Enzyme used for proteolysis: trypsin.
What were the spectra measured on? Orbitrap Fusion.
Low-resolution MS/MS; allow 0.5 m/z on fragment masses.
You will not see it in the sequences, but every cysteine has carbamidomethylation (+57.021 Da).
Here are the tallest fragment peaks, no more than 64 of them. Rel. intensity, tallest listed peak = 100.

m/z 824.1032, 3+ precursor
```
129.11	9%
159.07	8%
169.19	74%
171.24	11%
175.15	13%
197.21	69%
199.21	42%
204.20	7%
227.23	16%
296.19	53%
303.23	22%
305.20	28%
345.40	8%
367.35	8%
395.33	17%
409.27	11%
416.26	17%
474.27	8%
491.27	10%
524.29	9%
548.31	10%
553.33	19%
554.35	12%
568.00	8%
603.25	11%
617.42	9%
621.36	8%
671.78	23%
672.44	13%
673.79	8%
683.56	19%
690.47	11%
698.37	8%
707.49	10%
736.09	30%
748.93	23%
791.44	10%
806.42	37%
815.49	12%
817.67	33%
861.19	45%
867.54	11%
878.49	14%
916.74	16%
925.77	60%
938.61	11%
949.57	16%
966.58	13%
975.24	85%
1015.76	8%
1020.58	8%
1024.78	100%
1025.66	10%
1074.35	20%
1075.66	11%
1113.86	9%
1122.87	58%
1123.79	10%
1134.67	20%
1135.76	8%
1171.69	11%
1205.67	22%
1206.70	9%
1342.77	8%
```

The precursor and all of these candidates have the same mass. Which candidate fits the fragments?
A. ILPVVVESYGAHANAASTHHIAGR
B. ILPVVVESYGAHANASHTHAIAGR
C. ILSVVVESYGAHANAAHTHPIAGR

A; ILPVVVESYGAHANAASTHHIAGR. Ion types: b and y; matched: 27 for A, 22 for B and 6 for C.

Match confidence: 99%
Interpreted peaks: 175.15 (y1), 199.21 (a2), 227.23 (b2), 296.19 (a3), 303.23 (y3), 395.33 (a4), 416.26 (y4), 491.27 (y15³⁺), 553.33 (y5), 568.00 (y11²⁺), 603.25 (y12²⁺), 617.42 (y18³⁺), 621.36 (b6), 671.78 (y13²⁺), 683.56 (y20³⁺), 690.47 (y6), 698.37 (y14-H2O²⁺), 707.49 (y14²⁺), 736.09 (y15²⁺), 748.93 (y22³⁺), 791.44 (y7), 817.67 (y16²⁺), 861.19 (y17²⁺), 878.49 (y8), 925.77 (y18²⁺), 949.57 (y9), 975.24 (y19²⁺), 1015.76 (y20-H2O²⁺), 1020.58 (y10), 1024.78 (y20²⁺), 1074.35 (y21²⁺), 1075.66 (b21-H2O²⁺), 1122.87 (y22²⁺), 1134.67 (y11), 1135.76 (y11 isotope), 1205.67 (y12), 1206.70 (y12 isotope), 1342.77 (y13)